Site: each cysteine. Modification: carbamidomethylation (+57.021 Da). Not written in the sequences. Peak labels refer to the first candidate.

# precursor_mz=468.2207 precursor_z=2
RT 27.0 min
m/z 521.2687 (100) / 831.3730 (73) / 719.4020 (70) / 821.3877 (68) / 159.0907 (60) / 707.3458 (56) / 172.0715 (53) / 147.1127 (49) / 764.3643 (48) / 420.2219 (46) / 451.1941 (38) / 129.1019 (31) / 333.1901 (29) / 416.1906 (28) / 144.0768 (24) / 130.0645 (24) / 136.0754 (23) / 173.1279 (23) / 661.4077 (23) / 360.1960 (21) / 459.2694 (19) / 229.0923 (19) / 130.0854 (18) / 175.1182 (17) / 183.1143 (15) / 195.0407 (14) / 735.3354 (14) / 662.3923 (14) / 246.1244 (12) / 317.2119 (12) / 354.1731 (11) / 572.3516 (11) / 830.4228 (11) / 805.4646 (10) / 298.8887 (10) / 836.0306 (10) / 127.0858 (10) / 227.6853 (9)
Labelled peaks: 147.1127: y1 +K | 333.1901: y2 +W | 420.2219: y3 +S | 521.2687: y4 +T | 707.3458: y5 +W | 354.1731: y5++ | 764.3643: y6 +G | 821.3877: y7 +G | 172.0715: b2 +NG | 229.0923: b3 +G | 129.1019: y1-H2O | 130.0854: y1-NH3 | 144.0768: a2 | 159.0907: imm. W
Suggested sequence: NGGWTSWK, 0.99
Modifications: none | Molecular formula: C43H58N12O12 | Calculated monoisotopic mass: 934.4297 Da | Error: -3.1 ppm | Cleavages seen: 7 of 7 | Protein match: Glyoxylate reductase/hydroxypyruvate reductase (GRHPR, Q9UBQ7) | Protein positions: 135-142 | Species: Homo sapiens | Precursor neutral mass: 934.427 Da | Order not fixed by the main ion series: none

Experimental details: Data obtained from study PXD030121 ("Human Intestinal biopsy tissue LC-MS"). Sample organism: Homo sapiens. Conditions of this sample: material: colon biopsy tissue; clinical group: severe ulcerative colitis; treatment: none (no infliximab history). Digestion enzyme: trypsin. Peptides were fragmented with HCD and the spectra were recorded on Orbitrap Exploris 480.